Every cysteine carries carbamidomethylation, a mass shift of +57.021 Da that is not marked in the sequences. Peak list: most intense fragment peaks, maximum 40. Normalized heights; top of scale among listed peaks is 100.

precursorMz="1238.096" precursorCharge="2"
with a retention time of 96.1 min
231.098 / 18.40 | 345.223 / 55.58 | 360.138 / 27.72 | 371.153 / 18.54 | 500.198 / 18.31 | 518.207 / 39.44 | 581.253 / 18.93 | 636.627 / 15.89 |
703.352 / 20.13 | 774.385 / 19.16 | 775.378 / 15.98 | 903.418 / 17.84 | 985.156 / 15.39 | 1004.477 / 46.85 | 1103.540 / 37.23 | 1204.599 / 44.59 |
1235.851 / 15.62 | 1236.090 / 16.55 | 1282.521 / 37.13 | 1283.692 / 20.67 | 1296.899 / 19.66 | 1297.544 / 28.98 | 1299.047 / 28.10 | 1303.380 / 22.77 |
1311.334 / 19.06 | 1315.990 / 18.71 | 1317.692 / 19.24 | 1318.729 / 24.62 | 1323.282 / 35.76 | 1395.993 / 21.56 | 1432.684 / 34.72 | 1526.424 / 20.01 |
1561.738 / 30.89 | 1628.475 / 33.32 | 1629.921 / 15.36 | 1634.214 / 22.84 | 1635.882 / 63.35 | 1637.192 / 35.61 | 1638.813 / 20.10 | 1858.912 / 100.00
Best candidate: ASTEEVPSLEN[+0.9840]LTVTEAGWDGLR, probability 98%
PTMs: deamidation on N11; Molecular formula: C106H167N27O41; Calculated monoisotopic mass: 2474.1813 Da; Explained intensity: 48%; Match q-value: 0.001; Precursor neutral mass: 2474.177 Da; Order taken from the database: A1-E5, P7-L9, G18-D20, G21-R23
Ion assignments: y3 = 345.223 | y6 = 703.352 | y7 = 774.385 | y8 = 903.418 | y9 = 1004.477 | y10 = 1103.540 | y11 = 1204.599 | y12 = 1317.692 | y13 = 1432.684 | y14 = 1561.738 | y17 = 1858.912 | b5 = 518.207 | b4-H2O = 371.153 | b5-H2O = 500.198 | internal TE = 231.098 | internal TEE = 360.138

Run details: Enzymatic digestion was performed using trypsin. Data were collected on LTQ Orbitrap Velos.